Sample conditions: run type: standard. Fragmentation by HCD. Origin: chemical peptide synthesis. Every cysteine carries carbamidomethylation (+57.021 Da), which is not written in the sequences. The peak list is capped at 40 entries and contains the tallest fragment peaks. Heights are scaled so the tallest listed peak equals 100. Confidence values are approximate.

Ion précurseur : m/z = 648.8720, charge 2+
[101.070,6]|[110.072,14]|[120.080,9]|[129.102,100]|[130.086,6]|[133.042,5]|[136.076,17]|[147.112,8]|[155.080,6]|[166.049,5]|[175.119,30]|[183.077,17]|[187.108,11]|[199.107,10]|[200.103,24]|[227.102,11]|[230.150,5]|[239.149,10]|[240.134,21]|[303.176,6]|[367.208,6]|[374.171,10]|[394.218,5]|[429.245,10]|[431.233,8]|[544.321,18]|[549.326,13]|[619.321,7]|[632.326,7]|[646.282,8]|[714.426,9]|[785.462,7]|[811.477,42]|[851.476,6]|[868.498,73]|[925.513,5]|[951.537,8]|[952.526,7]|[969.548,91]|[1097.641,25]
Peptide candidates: {"AQKTGPGILQQR": "99%"}
Monoisotopic mass: 1295.7310 Da
Error: -1.2 ppm
Explained intensity: 59%
Bonds covered: 9 of 11
Precursor neutral mass: 1295.729 Da
Residues whose order the peaks leave open: A1-Q2, G7-I8
Marked peaks:
imm(Q) 101.070
GP internal 155.080
y1 175.119
b2-NH3 183.077
b2 200.103
KT internal 230.150
y2 303.176
b4 429.245
y3 431.233
y4 544.321
y10²⁺ 549.326
y6 714.426
y7 811.477
y8-NH3 851.476
y8 868.498
y9-H2O 951.537
y9-NH3 952.526
y9 969.548
y10 1097.641